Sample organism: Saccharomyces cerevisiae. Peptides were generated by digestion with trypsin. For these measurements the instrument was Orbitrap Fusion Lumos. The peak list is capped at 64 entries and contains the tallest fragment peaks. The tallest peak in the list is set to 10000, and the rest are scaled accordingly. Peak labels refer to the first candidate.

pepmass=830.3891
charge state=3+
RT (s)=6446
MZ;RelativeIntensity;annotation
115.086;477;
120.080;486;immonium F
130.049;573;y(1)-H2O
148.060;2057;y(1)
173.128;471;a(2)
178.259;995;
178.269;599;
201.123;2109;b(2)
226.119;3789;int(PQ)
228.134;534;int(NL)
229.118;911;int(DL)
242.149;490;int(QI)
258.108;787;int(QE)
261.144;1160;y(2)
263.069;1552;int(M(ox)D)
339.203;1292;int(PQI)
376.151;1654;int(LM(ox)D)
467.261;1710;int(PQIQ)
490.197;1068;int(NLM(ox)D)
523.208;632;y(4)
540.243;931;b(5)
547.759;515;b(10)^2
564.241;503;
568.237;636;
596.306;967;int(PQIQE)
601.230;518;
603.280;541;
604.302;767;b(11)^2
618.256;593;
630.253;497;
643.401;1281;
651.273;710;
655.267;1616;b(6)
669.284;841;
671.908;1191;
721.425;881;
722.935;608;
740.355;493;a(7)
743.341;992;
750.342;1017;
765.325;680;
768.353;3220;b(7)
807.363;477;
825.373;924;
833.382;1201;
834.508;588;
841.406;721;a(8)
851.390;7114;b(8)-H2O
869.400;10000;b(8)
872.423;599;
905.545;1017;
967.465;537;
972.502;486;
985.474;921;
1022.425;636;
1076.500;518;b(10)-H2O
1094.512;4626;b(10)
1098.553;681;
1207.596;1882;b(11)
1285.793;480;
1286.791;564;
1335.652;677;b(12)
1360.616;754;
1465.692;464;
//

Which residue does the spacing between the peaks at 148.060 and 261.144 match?
The separation is 113.084, consistent with leucine or isoleucine (L/I) at residue mass 113.084.

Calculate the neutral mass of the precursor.
With 1.00728 as the proton mass, (m/z − 1.00728) × 3 = 2488.145 Da.

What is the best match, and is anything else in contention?
TVSHDDLTPQIQEFQNLM(ox)DLE (99%)